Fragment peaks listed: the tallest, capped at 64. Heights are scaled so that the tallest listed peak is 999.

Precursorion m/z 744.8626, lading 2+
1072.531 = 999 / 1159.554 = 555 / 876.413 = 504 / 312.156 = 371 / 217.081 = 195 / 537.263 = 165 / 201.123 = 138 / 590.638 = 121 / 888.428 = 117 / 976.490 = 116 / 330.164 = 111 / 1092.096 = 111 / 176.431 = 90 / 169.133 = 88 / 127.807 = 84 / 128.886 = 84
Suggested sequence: DTISPVSNENTPSK [0.90]
Formula: C61H101N17O26 | Explained intensity: 75% | Cleavages seen: 4 of 13 | From protein: Uncharacterized protein LOC113503913 isoform X1 (LOC113503913, A0A7E5WM65) | Residues: 620-633 | Species: Trichoplusia ni
Fragment matches:
1072.531,y(10)
1159.554,y(11)
876.413,y(8)
312.156,b(3)-H2O
217.081,b(2)
201.123,IS internal
330.164,b(3)

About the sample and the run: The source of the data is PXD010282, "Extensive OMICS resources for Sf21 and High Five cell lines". The study's record names Spodoptera frugiperda and Trichoplusia ni. Recorded for this sample: strain: High Five; material: cells; extract: tryptic peptides, high pH reversed-phase prefractionated; method: MaxQuant Andromeda peak list, HCD FTMS. The digestion used trypsin. Multiply charged fragments may be listed at their singly charged m/z, since the data were charge-deconvoluted.